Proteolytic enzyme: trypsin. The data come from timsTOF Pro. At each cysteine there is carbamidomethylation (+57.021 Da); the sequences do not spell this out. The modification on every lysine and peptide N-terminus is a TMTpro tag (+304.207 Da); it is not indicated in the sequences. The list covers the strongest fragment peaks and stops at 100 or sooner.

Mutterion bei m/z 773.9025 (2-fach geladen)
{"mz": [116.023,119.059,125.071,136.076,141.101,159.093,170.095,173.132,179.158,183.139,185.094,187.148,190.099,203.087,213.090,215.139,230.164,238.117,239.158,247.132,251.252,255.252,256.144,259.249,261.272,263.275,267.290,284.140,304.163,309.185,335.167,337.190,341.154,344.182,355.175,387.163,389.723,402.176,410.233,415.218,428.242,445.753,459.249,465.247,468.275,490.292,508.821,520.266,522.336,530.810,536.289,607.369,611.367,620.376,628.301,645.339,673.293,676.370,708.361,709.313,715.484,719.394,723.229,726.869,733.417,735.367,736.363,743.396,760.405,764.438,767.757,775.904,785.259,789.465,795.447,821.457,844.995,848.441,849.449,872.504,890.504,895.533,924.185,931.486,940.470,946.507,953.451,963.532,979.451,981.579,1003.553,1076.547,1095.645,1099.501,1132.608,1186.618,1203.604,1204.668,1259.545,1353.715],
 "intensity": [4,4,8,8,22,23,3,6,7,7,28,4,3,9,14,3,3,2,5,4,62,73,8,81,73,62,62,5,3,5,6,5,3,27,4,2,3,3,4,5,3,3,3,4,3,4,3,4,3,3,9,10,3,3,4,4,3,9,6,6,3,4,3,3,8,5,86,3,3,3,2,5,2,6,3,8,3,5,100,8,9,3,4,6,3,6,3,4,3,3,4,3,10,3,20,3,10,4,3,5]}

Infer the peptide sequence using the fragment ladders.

The 2+ precursor at m/z 773.9025 corresponds to a neutral mass of 1545.790 Da.

y ladder, read from the C-terminal end, beginning with water plus a proton (19.018):
y2 247.132: +228.114 = possibly D + L/I, or E + V (order not shown)
y3 344.182: +97.050 = P
y4 415.218: +71.036 = A
y 940.470: +525.252 = residues not identified by this step
What is left from the last y ion to MH+: 606.33 = residues not identified by this step

b ions in order from the N-terminus, measured from a proton (1.007):
b1 465.247: +464.240 = C(+57.02) with the terminal +304.21
b2 536.289: +71.042 = A
b4 736.363: +200.074 = possibly A + E (order not shown)
b5 849.449: +113.086 = L/I
b6 946.507: +97.058 = P
b8 1203.604: +257.097 = possibly A + W, or C(+57.02) + P, or E + Q (order not shown)
The gap from the last b ion to the whole peptide (MH+, less water) is 325.18, which corresponds to residues not identified by this step

The complement of y 940.470 lies 71.05 from b 536.289: A
The complement of y 940.470 lies 129.03 from b 736.363: E
The complement of y 415.218 lies 186.08 from b 946.507: W

So far the sequence reads CAAELPWAP[228.114 Da], with masses in place of the unread parts. Mass does not tell L from I, so L stands for either.

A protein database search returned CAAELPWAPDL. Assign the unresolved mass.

DL weighs 228.111, for the gap of 228.114.
Peptide mass: 1545.782 Da (calculated).

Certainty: 90%
Assigned peaks: 849.449 b5, 736.363 b4, 344.182 y3, 159.093 immonium W, 1203.604 b8, 536.289 b2, 821.457 a5, 946.507 b6, 415.218 y4, 355.175 int(PWA), 465.247 b1, 247.132 y2, 940.470 y8